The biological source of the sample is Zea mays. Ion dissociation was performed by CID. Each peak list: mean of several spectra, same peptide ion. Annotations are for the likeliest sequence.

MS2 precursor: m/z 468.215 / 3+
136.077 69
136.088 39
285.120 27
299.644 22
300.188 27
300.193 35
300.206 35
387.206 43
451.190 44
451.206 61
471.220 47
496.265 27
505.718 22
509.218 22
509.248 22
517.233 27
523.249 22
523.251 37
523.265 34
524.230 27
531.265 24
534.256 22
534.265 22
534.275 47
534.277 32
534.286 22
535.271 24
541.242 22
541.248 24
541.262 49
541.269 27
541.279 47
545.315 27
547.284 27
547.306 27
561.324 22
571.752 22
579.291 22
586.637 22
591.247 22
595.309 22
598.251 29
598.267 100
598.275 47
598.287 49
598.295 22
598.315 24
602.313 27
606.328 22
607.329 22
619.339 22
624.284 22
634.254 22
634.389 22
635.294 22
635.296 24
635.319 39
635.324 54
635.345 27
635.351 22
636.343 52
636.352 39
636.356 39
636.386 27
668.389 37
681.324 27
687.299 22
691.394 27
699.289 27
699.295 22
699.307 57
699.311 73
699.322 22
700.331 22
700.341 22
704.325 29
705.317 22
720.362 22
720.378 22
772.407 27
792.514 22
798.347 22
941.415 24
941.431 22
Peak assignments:
- y3, 451.190
- y4, 598.267
- y5, 699.311
- b5, 541.262
- b6, 704.325
- y4-CH4SO, 534.265
- y5-CH4SO, 635.319
- y7-H2O, 941.415
- y7-H2O^2, 471.220
- y9-H2O^2, 571.752
- b5-H2O, 523.251
- b5-NH3, 524.230
- b6-NH3, 687.299
- imm Y, 136.077
- b6 isotope, 705.317
Putative peptide: IENSPYTFEM(ox)R - 90%
Modifications: oxidation on M10 | Molecular formula: C61H91N15O21S | Calculated mass: 1401.6235 Da | Intensity explained: 24% | Cleavages seen: 4 of 10 | Residues the ladder does not order: I1-P5, E9-R11